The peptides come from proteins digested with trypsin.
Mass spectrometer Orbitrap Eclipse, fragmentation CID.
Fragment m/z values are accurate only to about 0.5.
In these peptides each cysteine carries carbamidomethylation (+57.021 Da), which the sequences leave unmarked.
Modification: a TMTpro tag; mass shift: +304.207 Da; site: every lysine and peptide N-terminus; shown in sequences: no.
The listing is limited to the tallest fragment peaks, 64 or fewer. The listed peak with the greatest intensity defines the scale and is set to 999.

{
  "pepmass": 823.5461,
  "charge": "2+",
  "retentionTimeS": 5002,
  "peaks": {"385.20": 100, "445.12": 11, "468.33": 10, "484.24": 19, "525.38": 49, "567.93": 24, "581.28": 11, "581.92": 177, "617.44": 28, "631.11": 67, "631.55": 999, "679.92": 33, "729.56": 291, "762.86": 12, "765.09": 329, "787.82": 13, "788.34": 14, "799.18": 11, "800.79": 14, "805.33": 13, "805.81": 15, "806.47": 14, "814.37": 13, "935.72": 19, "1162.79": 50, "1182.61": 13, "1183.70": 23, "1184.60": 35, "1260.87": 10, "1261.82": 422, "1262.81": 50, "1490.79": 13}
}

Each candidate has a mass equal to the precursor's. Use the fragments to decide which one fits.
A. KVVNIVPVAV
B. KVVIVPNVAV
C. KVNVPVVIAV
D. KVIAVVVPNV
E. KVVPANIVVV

It is A, KVVNIVPVAV. Matched fragment ions of the b and y series: 10 for A, 4 for B, 2 for C, 1 for D and 2 for E.

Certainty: high, 99%
Interpreted peaks:
631.55 → b6++
1261.82 → b6
765.09 → b9++
729.56 → b8++
581.92 → b5++
385.20 → y4
1162.79 → b5
1262.81 → b6 M+1
679.92 → b7++